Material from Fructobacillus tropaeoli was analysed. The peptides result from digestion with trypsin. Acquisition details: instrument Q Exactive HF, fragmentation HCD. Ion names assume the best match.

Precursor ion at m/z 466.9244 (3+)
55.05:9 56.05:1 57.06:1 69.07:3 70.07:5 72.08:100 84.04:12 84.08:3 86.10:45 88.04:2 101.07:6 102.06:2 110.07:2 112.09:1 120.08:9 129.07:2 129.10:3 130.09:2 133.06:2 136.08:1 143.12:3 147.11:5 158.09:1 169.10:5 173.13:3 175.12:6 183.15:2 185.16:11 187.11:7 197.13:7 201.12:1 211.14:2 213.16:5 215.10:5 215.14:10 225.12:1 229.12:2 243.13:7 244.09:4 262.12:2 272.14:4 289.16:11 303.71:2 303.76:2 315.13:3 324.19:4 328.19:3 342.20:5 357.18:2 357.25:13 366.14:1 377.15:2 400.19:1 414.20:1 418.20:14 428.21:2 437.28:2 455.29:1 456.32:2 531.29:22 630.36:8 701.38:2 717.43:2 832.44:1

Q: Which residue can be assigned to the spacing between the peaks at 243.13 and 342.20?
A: For a gap of 99.07, the match is valine (V), with residue mass 99.07.

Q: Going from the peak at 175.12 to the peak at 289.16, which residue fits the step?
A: Between the peaks lies a gap of 114.04, matching asparagine (N), for which the residue mass is 114.04.

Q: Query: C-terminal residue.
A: Arginine, written R.

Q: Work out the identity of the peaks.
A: 72.08 [imm(V)] | 84.04 [imm(E-H2O)] | 86.10 [imm(L/I)] | 88.04 [imm(D)] | 101.07 [imm(Q)] | 102.06 [a1] | 112.09 [imm(R-NH3)] | 158.09 [y1-NH3] | 175.12 [y1] | 185.16 [IV-CO internal] | 201.12 [ID-CO internal] | 213.16 [IV internal] | 215.14 [a2] | 225.12 [b2-H2O] | 229.12 [ID internal] | 243.13 [b2] | 244.09 [DQ internal] | 272.14 [y2-NH3] | 289.16 [y2] | 315.13 [DQA internal] | 324.19 [b3-H2O] | 328.19 [VID internal] | 342.20 [b3] | 357.18 [IDQ internal] | 400.19 [y3-H2O] | 414.20 [DQAV internal] | 418.20 [y3] | 428.21 [IDQA internal] | 437.28 [b4-H2O] | 455.29 [b4] | 531.29 [y4] | 630.36 [y5]

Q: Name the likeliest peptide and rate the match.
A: EIVIDQAVIENR, probability 99%

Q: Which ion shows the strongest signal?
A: The ion imm(V) gives the peak at m/z 72.08; it corresponds to the immonium ion of valine.

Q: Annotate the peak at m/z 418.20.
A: The peak at m/z 418.20 is assigned to y3, which represents the last 3 residues (ENR), charge 1+.